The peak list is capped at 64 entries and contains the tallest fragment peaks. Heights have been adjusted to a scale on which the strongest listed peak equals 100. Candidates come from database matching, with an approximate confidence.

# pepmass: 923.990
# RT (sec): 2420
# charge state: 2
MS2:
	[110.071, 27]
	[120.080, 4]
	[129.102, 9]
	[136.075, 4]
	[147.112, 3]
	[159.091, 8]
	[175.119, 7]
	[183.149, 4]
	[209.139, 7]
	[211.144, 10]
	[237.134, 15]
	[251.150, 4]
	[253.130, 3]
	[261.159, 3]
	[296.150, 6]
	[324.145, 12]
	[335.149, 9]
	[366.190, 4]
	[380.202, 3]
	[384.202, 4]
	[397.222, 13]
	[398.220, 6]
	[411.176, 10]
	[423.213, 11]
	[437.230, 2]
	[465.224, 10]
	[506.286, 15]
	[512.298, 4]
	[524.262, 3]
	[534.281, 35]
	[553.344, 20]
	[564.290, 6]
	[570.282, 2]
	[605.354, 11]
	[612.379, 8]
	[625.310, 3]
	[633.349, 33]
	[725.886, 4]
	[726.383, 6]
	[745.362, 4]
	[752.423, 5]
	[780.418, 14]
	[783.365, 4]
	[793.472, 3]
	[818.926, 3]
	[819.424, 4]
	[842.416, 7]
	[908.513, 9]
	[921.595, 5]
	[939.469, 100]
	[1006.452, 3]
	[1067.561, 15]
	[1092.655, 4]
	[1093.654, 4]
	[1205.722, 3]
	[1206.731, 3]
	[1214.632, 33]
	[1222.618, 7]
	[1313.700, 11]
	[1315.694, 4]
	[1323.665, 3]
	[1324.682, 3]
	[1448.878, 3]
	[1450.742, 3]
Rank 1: PLWHVFKPPPALEC[Carbamidomethyl]R
Certainty: 99%
Mods: carbamidomethylation on C14 | Elemental formula: C88H131N23O19S | Backbone bonds with an ion: 10 of 14 | Protein match: Rho-associated protein kinase 1 (ROCK1, Q13464) | Position in protein: 1248-1262 | Precursor neutral mass: 1845.965 Da
Fragment ions:
110.07: imm(H)
120.08: imm(F)
159.09: imm(W)
175.12: y1+
183.15: a2+
209.14: int. HV-CO
211.14: b2+
237.13: int. HV
296.15: int. WH-CO
324.15: int. WH
335.15: y2+
384.20: int. HVF
397.22: b3+
423.21: int. WHV
437.23: int. LWH
506.29: a4+
512.30: int. HVFK
534.28: b4+
570.28: int. WHVF
605.35: a5+
633.35: b5+
725.89: y12++
726.38: y12++ 13C
745.36: y6+
752.42: a6+
780.42: b6+
818.93: y13++
819.42: y13++ 13C
842.42: y7+
908.51: b7+
939.47: y8+
1067.56: y9+
1214.63: y10+
1313.70: y11+
Likely also present: SWHLTPSC[Carbamidomethyl]PLDPAPLR, 2+, precursor 923.97. Ions: b3+ 411.18, b4+ 524.26, y5+ 553.34, b5+ 625.31, y11+ 1222.62, y12+ 1323.67

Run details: Taxonomy: Homo sapiens. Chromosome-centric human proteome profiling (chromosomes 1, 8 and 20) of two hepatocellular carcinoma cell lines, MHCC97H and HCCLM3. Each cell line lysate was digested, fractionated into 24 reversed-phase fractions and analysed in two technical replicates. Recorded for this sample: run type: fraction series; strain: HCCLM3; material: cells; health: hepatocellular carcinoma; method: Q Exactive, data-dependent LC-MS/MS. For these spectra the fragmentation method was HCD.